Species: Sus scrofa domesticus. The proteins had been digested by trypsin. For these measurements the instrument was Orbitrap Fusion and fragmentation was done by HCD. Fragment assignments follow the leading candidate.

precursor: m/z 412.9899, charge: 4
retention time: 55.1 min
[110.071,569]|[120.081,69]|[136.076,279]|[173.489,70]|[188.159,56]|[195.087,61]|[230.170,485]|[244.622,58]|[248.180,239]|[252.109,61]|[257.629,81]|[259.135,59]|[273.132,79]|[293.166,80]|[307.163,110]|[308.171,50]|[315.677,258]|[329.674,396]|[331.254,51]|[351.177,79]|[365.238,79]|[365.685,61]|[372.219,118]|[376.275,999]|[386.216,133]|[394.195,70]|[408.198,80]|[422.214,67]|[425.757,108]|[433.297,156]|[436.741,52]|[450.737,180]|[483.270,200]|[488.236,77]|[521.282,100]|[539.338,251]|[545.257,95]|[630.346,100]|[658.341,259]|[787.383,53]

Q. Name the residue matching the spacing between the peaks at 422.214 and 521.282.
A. Observed difference: 99.068. Matching residue: valine (V). Residue mass: 99.068.

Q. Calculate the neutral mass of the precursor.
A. Taking the proton mass 1.00728 off the m/z and then multiplying by 4 gives 1647.930 Da.

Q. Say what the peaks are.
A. immonium H (110.071) | immonium Y (136.076) | int(GH) (195.087) | cleaved tag (230.170) | int(HN) (252.109) | b3 (308.171) | b6^2+ (329.674) | int(HNV) (351.177) | y1 (376.275) | b7^2+ (386.216) | int(GHNV) (408.198) | b4 (422.214) | b8^2+ (450.737) | int(HNVH) (488.236) | b5 (521.282) | y2 (539.338) | a6 (630.346) | b6 (658.341)

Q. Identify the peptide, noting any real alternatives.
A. IGHNVHLELPYK(+229.16)
Certainty: 0.99

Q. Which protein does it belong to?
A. Titin (A0A480SN35), residues 22352 to 22363; the same sequence is also encoded elsewhere (other genes: 18).

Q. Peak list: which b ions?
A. b3, b4, b5, b6, b7 and b8.

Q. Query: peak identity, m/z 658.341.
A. The signal at m/z 658.341 is annotated b6: the first 6 residues (IGHNVH), charge 1+.

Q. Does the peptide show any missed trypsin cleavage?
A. Missed sites: 0.